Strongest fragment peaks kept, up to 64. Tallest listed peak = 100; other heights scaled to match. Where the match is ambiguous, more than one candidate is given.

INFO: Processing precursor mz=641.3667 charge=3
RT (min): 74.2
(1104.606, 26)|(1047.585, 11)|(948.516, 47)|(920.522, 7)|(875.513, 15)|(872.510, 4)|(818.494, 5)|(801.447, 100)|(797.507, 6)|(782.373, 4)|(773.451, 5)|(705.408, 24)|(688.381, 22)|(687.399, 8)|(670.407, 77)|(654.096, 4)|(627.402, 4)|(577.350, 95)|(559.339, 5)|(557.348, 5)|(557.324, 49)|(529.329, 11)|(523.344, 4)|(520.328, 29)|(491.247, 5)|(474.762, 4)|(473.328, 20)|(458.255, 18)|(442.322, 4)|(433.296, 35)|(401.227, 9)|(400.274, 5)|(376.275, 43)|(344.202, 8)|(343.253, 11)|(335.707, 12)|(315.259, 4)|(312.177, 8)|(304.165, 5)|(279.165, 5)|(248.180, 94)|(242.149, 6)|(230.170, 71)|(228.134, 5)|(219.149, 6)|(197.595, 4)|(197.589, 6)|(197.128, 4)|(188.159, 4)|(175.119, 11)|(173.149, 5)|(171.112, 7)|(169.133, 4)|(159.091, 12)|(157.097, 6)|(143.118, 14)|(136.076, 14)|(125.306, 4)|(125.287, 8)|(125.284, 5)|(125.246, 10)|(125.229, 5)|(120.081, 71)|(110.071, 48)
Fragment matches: 120.081 [imm. F]; 143.118 [int. GL-CO]; 157.097 [int. VG]; 171.112 [int. GL]; 230.170 [intact tag]; 242.149 [int. LQ]; 304.165 [int. FVG]; 344.202 [y5-H2O^2]; 376.275 [y1]; 433.296 [y2]; 458.255 [b2]; 520.328 [y3]; 529.329 [a3]; 557.324 [b3]; 559.339 [y4-H2O]; 577.350 [y4]; 670.407 [b4]; 687.399 [y5-H2O]; 688.381 [y5-NH3]; 705.408 [y5]; 773.451 [a5]; 801.447 [b5]; 818.494 [y6]; 875.513 [y7]; 920.522 [a6]; 948.516 [b6]; 1047.585 [b7]; 1104.606 [b8]
Putative peptide: [TMT6plex]-NNVIMFVGLQGSGK[TMT6plex]
Posterior probability: 99%
Competing matches: none close
Formula: C80[13C]8H146N20[15N]2O23S | Theoretical neutral mass: 1921.0861 Da | Precursor error: -4.1 ppm | Bond coverage: 12 of 13 | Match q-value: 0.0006 | Source protein: Signal recognition particle subunit SRP54 (srp54, A0A8C4ZXI7) | Position in protein: 101-114 | Organism: Gadus morhua | Neutral mass: 1921.078 Da

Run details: Origin (species): Gadus morhua. Experimental condition: material: liver. Digested with trypsin. The measurements used Q Exactive as the mass spectrometer and HCD for fragmentation.